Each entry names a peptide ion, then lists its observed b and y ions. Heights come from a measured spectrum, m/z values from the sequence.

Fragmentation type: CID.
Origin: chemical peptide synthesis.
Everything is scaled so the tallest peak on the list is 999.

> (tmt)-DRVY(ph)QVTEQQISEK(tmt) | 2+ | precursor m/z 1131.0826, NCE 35
345.20(60) b1+
376.28(240) y1+
501.30(50) b2+
505.32(90) y2+
592.35(310) y3+
600.37(40) b3+
705.43(180) y4+
714.84(20) b9++
778.87(40) b10++
833.49(120) y5+
835.41(20) b11++
843.40(30) b4+
880.94(20) y12++
943.45(549) b13++
958.99(999) y13++
961.55(340) y6+
971.45(120) b5+
1070.52(150) b6+
1090.59(599) y7+
1171.57(60) b7+
1191.64(230) y8+
1290.71(90) y9+
1300.61(220) b8+
1418.77(40) y10+
1428.67(80) b9+
1556.73(90) b10+
1661.80(50) y11+
1669.81(180) b11+
1760.87(40) y12+
1885.89(180) b13+
1916.97(110) y13+

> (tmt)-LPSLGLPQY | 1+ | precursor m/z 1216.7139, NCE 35
343.25(40) b1+
407.19(130) y3+
440.31(30) b2+
527.34(70) b3+
640.42(160) b4+
690.38(10) y6+
697.44(569) b5+
810.53(999) b6+
874.47(460) y8+
907.58(20) b7+
1035.64(190) b8+

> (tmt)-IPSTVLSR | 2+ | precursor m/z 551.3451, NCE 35
175.12(30) y1+
343.25(470) b1+
474.30(10) y4+
527.34(20) b3+
628.39(30) b4+
662.38(20) y6+
727.46(100) b5+
759.44(999) y7+
840.54(80) b6+
927.57(70) b7+

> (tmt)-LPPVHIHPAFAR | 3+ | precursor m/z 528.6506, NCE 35
175.12(30) y1+
281.16(30) y5++
343.25(120) b1+
349.69(100) y6++
387.25(789) b5++
393.22(20) y3+
406.23(60) y7++
440.31(20) b2+
443.79(380) b6++
464.26(50) y4+
474.76(130) y8++
512.32(270) b7++
560.85(20) b8++
561.31(999) y5+
596.36(20) b9++
621.35(270) y11++
636.43(470) b4+
669.90(40) b10++
698.37(569) y6+
705.42(40) b11++
773.49(140) b5+
811.46(160) y7+
886.57(180) b6+
948.52(20) y8+

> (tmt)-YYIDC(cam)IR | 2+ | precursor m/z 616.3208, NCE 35
175.12(20) y1+
288.20(20) y2+
393.23(529) b1+
420.21(350) y6++
448.23(879) y3+
556.30(140) b2+
563.26(70) y4+
669.38(130) b3+
676.34(70) y5+
784.41(999) b4+
839.41(979) y6+
944.44(190) b5+
1057.52(90) b6+

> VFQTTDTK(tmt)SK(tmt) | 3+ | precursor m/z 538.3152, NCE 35
188.64(10) y1++
247.14(130) b2+
375.20(130) b3+
376.28(490) y1+
410.79(190) y3++
461.31(320) y4++
463.31(999) y2+
476.25(110) b4+
518.82(759) y5++
569.35(500) y6++
575.82(839) b8++
577.30(120) b5+
619.33(180) b9++
619.87(949) y7++
683.90(809) y8++
692.33(80) b6+
757.43(50) y9++
793.37(30) b7+
921.61(20) y4+

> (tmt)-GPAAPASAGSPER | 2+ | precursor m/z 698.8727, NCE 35
287.19(220) b1+
384.24(210) b2+
401.21(80) y3+
436.22(20) y9++
455.28(370) b3+
471.74(40) y10++
488.25(30) y4+
526.32(759) b4+
545.27(60) y5+
555.78(20) y12++
616.30(60) y6+
623.37(30) b5+
703.34(30) y7+
774.37(30) y8+
781.44(100) b7+
852.48(130) b8+
871.43(999) y9+
909.50(100) b9+
942.46(180) y10+
996.53(410) b10+
1013.50(40) y11+
1093.58(10) b11+
1110.55(430) y12+
1222.63(230) b12+

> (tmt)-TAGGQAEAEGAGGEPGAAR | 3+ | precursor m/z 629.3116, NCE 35
246.16(61) y2+
317.19(12) y3+
357.68(24) y8++
374.21(24) y4+
393.20(24) y9++
402.26(24) b2+
421.71(49) y10++
459.28(61) b3+
471.27(999) y5+
486.23(61) y11++
516.30(24) b4+
521.75(24) y12++
586.27(987) y13++
600.31(280) y6+
621.79(37) y14++
657.33(560) y7+
685.82(24) y15++
714.35(743) y8+
715.39(292) b6+
742.84(12) y17++
785.39(98) y9+
842.41(146) y10+
844.44(146) b7+
915.47(73) b8+
971.45(37) y11+
1044.52(110) b9+
1101.54(24) b10+
1172.57(24) b11+
1415.66(12) b14+

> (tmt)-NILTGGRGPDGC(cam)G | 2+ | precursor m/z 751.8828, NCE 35
344.21(70) b1+
457.30(70) b2+
471.29(30) b7++
499.80(10) b8++
548.33(10) b9++
562.19(30) y6+
570.38(80) b3+
605.84(999) b10++
634.35(20) b11++
671.43(50) b4+
714.37(30) b12++
728.45(20) b5+
785.47(10) b6+
832.34(30) y9+
933.38(60) y10+
941.57(20) b7+
1046.47(70) y11+
1159.55(30) y12+

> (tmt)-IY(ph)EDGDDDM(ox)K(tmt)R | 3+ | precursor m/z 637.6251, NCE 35
340.21(182) y3++
397.72(272) y4++
455.24(318) y5++
532.38(136) y2+
541.26(999) y7++
586.28(45) b2+
598.77(136) y8++
715.33(91) b3+
830.35(681) b4+
868.88(91) b10++
1002.40(272) b6+
1117.43(182) b7+
1232.46(91) b8+

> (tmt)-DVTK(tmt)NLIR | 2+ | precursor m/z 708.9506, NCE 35
258.17(10) y4++
288.20(20) y2+
345.20(280) b1+
401.29(40) y3+
436.80(20) y5++
444.27(50) b2+
451.79(30) b4++
508.81(130) b5++
515.33(100) y4+
536.86(999) y7++
545.31(20) b3+
565.35(120) b6++
621.89(430) b7++
872.59(70) y5+
902.57(60) b4+
973.64(90) y6+
1016.61(60) b5+
1072.70(140) y7+
1129.70(100) b6+
1242.78(240) b7+

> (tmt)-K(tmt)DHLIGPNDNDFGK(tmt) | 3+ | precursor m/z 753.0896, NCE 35
294.22(24) b1++
351.73(951) b2++
376.28(285) y1+
420.26(309) b3++
433.30(214) y2+
462.73(166) y6++
476.80(500) b4++
519.76(166) y7++
533.34(999) b5++
561.86(452) b6++
568.28(143) y8++
580.37(452) y3+
587.43(71) b1+
596.79(166) y9++
610.38(95) b7++
653.34(143) y10++
667.40(238) b8++
695.39(166) y4+
702.46(500) b2+
709.88(238) y11++
724.92(951) b9++
778.41(190) y12++
781.94(71) b10++
809.44(452) y5+
835.92(95) y13++
839.51(380) b3+
912.99(48) b12++
924.46(48) y6+
941.50(119) b13++
952.60(119) b4+
1038.51(24) y7+
1065.68(166) b5+
1122.70(95) b6+
1135.56(143) y8+
1192.58(476) y9+
1305.66(95) y10+
1333.80(24) b8+
1555.81(214) y12+